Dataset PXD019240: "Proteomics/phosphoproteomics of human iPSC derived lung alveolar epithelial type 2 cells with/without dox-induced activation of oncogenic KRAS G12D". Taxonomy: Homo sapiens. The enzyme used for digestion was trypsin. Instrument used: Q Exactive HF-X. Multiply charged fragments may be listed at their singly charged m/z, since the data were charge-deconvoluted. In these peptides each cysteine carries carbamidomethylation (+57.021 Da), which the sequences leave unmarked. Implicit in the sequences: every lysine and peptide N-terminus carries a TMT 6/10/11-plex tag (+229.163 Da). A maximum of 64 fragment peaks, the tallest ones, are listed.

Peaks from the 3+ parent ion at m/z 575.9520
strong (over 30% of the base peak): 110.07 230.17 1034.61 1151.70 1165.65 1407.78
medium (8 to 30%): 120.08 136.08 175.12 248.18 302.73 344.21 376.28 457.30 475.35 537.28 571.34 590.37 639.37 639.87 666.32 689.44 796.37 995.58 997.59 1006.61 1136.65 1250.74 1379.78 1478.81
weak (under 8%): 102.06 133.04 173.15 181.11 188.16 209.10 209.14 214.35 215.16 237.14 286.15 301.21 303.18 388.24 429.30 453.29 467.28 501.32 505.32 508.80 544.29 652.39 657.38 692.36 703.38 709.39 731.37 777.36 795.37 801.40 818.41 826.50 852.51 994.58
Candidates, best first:
#1 NINCSIEESFQR (fairly confident)
PTMs: only the fixed ones
Precursor error: -0.8 ppm
Intensity explained: 22%
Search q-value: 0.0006
Protein: Hydroxymethylglutaryl-CoA lyase, mitochondrial (HMGCL, P35914)
Protein positions: 138-149
Peak identities: Imm-E (102.06), Imm-F (120.08), Imm-C(cam) (133.04), y1 (175.12), whole tag (230.17), y2-NH3 (286.15), y2 (303.18), b1 (344.21), a2 (429.30), b2 (457.30), y4 (537.28), b3 (571.34), y5 (666.32), a4 (703.38), b4 (731.37), y6-H2O (777.36), y6 (795.37), b5 (818.41)